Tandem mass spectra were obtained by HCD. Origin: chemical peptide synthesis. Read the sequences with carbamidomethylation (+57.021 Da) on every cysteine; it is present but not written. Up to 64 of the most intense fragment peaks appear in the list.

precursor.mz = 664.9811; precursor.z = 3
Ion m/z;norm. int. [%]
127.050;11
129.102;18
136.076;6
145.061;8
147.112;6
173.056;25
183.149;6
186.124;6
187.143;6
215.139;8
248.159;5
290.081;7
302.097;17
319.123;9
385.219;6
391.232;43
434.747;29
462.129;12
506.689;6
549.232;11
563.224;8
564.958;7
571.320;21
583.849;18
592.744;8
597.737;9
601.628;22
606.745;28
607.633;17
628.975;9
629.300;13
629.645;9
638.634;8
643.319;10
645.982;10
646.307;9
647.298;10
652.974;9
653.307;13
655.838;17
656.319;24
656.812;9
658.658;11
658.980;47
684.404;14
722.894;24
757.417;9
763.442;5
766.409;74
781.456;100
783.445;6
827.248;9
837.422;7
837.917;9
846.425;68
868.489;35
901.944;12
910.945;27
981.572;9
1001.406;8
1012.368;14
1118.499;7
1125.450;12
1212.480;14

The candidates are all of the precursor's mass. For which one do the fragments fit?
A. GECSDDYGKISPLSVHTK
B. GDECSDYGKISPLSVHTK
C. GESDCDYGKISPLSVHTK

B, GDECSDYGKISPLSVHTK.

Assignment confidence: 0.99
Fragment ions: 129.102: y1-H2O, 136.076: imm. Y, 145.061: a2, 147.112: y1, 173.056: b2, 186.124: GK internal, 248.159: y2, 290.081: EC internal, 302.097: b3, 385.219: y3, 391.232: y7²⁺, 434.747: y8²⁺, 462.129: b4, 506.689: b9²⁺, 563.224: b10²⁺, 571.320: y5, 583.849: y11²⁺, 597.737: b11-H2O²⁺, 606.745: b11²⁺, 607.633: y16³⁺, 658.980: parent-H2O³⁺, 684.404: y6, 722.894: y13²⁺, 763.442: y7-H2O, 766.409: y14²⁺, 781.456: y7, 827.248: b7, 837.422: y15-H2O²⁺, 837.917: y15-NH3²⁺, 846.425: y15²⁺, 868.489: y8, 901.944: y16-H2O²⁺, 910.945: y16²⁺, 981.572: y9, 1012.368: b9, 1125.450: b10, 1212.480: b11